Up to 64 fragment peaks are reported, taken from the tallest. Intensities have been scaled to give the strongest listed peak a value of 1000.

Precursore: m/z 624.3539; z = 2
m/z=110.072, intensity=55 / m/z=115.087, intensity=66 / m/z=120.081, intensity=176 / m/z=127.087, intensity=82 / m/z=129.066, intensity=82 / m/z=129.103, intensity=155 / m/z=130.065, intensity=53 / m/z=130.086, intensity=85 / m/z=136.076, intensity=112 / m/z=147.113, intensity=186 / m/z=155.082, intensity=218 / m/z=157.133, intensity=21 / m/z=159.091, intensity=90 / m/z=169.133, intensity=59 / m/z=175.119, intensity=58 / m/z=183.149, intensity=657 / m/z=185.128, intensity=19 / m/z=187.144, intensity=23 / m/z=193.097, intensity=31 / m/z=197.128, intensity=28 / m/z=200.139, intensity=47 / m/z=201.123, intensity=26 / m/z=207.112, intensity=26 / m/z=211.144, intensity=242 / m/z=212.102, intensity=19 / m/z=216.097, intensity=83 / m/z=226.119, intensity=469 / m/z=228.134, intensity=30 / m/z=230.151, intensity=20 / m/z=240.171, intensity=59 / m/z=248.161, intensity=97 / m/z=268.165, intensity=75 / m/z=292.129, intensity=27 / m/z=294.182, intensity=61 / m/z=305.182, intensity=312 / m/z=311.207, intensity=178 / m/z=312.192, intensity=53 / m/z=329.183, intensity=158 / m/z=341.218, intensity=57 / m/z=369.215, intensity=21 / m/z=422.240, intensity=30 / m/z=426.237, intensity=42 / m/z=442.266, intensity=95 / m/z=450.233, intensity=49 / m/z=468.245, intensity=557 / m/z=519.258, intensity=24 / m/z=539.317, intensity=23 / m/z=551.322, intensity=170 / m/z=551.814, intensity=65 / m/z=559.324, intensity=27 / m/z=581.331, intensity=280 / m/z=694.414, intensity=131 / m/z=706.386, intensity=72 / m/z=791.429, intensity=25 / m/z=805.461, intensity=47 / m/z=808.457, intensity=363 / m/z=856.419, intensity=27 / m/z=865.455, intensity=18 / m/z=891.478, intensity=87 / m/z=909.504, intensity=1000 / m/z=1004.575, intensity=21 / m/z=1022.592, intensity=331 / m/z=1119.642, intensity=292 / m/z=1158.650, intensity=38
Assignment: AGPLTNLIYGTK [99%]
Molecular formula: C57H94N14O17; Theoretical neutral mass: 1246.6921 Da; Precursor error: +0.9 ppm; Protein match: NIPSNAP domain-containing protein (BJF96_g5363, A0A2J8C343); Protein positions: 83-94; Order taken from the database: A1-G2
Fragment ions: 909.504: y8, 183.149: internal-PL-CO, 468.245: y4, 226.119: b3, 808.457: y7, 1022.592: y9, 305.182: y3, 1119.642: y10, 581.331: y5, 211.144: internal-PL, 155.082: internal-GP, 147.113: y1, 551.322: y10-H2O²⁺, 329.183: internal-LTN, 129.103: y1-H2O, 694.414: y6, 136.076: Y immonium, 248.161: y2, 442.266: internal-LTNL, 130.086: y1-NH3, 216.097: internal-TN, 129.066: b2, 127.087: internal-GP-CO, 268.165: internal-GPL, 551.814: y10-NH3²⁺, 294.182: internal-PLT-H2O, 341.218: internal-NLI, 312.192: internal-PLT, 450.233: y4-H2O, 200.139: internal-NL-CO, 426.237: internal-PLTN, 1158.650: y11-H2O, 422.240: b5-H2O, 228.134: internal-NL, 791.429: y7-NH3, 539.317: internal-PLTNL, 369.215: internal-GPLT, 1004.575: y9-H2O, 230.151: y2-H2O

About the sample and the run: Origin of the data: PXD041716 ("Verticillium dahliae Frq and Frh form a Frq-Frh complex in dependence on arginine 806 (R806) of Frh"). The sample under study is from Verticillium dahliae JR2. Conditions of this sample: strain: JR2; material: mycelium; medium: simulated xylem medium; time: 2 days; extract: GFP pull-down eluate. Proteolysis: trypsin. The data come from Q Exactive HF. The peak lists were processed by MaxQuant, which moves fragments of known charge to their 1+ m/z.